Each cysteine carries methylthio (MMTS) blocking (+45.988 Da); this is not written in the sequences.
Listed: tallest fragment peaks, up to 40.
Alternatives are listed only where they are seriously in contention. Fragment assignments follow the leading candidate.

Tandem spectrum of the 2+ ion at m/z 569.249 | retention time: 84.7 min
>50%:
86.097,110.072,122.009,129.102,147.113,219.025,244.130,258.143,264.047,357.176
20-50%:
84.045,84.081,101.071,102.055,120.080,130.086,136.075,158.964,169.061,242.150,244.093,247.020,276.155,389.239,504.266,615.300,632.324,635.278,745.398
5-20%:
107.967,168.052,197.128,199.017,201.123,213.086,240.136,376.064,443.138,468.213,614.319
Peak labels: {"y1 +K": 147.113, "y2 +E": 276.155, "y3 +I": 389.239, "y4 +D": 504.266, "y5 +Q": 632.324, "b2 +CN": 264.047, "y1-H2O": 129.102, "y1-NH3": 130.086, "y2-H2O": 258.143, "y5-H2O": 614.319, "y5-NH3": 615.300, "b2-NH3": 247.020, "b3-NH3": 376.064, "a1": 122.009, "internal LQ": 242.150, "internal NE": 244.093, "internal NEL": 357.176, "E-H2O immonium": 84.045, "K-NH3 immonium": 84.081, "L/I immonium": 86.097, "Q immonium": 101.071, "E immonium": 102.055}
Putative IDs:
- CNELQDIEK | very strong, 99%
Mods: only the fixed ones
Share of listed intensity explained: 68%
Backbone bonds with an ion: 6 of 8
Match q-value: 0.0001
Observed mass: 1136.483 Da

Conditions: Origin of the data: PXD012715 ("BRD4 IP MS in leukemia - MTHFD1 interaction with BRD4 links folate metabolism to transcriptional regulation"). The analysed material came from Homo sapiens. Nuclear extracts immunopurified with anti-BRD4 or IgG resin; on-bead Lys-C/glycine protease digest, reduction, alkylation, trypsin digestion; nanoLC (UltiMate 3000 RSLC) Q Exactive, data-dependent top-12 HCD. Recorded for this sample: material: nuclear extract of leukemia cells; treatment: anti-BRD4 pull-down; extract: BRD4 immunopurification, on-bead digest. Enzyme used for proteolysis: trypsin. MS/MS on Q Exactive, fragmentation by HCD.